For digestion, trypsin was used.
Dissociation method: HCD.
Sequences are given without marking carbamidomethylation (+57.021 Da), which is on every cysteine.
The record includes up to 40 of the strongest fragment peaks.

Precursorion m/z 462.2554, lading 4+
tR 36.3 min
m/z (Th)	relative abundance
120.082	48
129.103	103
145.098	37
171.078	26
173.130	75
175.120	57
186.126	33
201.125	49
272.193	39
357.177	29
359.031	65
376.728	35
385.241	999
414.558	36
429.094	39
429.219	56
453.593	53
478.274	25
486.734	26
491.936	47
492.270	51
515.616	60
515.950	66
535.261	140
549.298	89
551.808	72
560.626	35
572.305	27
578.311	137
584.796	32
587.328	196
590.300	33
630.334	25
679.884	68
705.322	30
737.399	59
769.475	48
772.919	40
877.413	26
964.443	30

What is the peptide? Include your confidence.
LSTADGKAFADPEVLRR, probability 99%

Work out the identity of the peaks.
imm(F): 120.082
a2: 173.130
y1: 175.120
int GK: 186.126
b2: 201.125
y4²⁺: 272.193
y6-NH3²⁺: 376.728
y6²⁺: 385.241
y12³⁺: 453.593
y8²⁺: 478.274
y13³⁺: 491.936
y13³⁺ M+1: 492.270
y14³⁺: 515.616
y14³⁺ M+1: 515.950
y15³⁺: 549.298
y9²⁺: 551.808
y16³⁺: 578.311
y10²⁺: 587.328
y12²⁺: 679.884
y13²⁺: 737.399
y6: 769.475
y14²⁺: 772.919

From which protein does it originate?
Ankyrin repeat and KH domain-containing protein 1 (ANKHD1, Q8IWZ3), residues 158 to 174 (not unique: other genes encoding it, 1).

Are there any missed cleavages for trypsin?
The chain stayed uncut after K7 and R16, which makes 2.

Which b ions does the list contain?
b2.

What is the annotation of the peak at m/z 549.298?
The m/z 549.298 peak is y15³⁺, meaning the last 15 residues (TADGKAFADPEVLRR), charge 3+.